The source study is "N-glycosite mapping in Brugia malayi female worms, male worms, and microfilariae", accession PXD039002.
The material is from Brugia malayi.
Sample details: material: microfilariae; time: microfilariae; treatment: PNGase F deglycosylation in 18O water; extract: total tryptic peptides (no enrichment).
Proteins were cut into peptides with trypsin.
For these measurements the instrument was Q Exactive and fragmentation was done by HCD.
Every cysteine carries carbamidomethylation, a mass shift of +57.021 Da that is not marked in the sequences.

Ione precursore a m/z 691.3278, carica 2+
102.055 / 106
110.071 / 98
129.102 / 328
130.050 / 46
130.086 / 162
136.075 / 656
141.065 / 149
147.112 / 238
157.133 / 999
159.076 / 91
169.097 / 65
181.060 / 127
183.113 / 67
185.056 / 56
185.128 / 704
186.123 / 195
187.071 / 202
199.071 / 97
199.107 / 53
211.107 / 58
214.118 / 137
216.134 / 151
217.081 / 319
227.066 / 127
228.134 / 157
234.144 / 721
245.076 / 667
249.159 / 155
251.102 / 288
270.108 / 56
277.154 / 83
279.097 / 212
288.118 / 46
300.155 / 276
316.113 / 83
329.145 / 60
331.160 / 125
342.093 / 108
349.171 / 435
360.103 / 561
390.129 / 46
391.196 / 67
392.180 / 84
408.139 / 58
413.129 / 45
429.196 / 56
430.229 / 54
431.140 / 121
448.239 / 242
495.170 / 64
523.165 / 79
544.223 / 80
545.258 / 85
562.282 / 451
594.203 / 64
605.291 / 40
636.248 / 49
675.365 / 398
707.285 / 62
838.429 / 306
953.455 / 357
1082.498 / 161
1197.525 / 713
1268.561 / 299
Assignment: IADEDYLNVDSK (99%)
Mods: none; Theoretical neutral mass: 1380.6409 Da; Cleavages seen: 11 of 11; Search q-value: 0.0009; Measured neutral mass: 1380.641 Da; Peptide ends: one end was not made by the enzyme; Residues whose order the peaks leave open: none
Marked peaks:
m/z 102.06: imm E
m/z 129.10: y1-H2O
m/z 130.09: y1-NH3
m/z 136.08: imm Y
m/z 147.11: y1
m/z 157.13: a2
m/z 159.08: internal AD-CO
m/z 185.13: b2
m/z 186.12: internal NV-CO
m/z 187.07: internal AD
m/z 214.12: internal NV
m/z 216.13: y2-H2O
m/z 217.08: internal DE-CO
m/z 227.07: internal DE-H2O
m/z 228.13: internal LN
m/z 234.14: y2
m/z 245.08: internal DE
m/z 249.16: internal YL-CO
m/z 251.10: internal DY-CO
m/z 277.15: internal YL
m/z 279.10: internal DY
m/z 300.16: b3
m/z 316.11: internal ADE
m/z 329.15: internal NVD
m/z 331.16: y3-H2O
m/z 342.09: internal DED-H2O
m/z 349.17: y3
m/z 360.10: internal DED
m/z 390.13: internal EDY-H2O
m/z 391.20: internal YLN
m/z 392.18: internal DYL
m/z 408.14: internal EDY
m/z 429.20: b4
m/z 430.23: y4-H2O
m/z 431.14: internal ADED
m/z 448.24: y4
m/z 523.17: internal DEDY
m/z 544.22: b5
m/z 545.26: y5-NH3
m/z 562.28: y5
m/z 675.37: y6
m/z 707.29: b6
m/z 838.43: y7
m/z 953.46: y8
m/z 1082.50: y9
m/z 1197.53: y10
m/z 1268.56: y11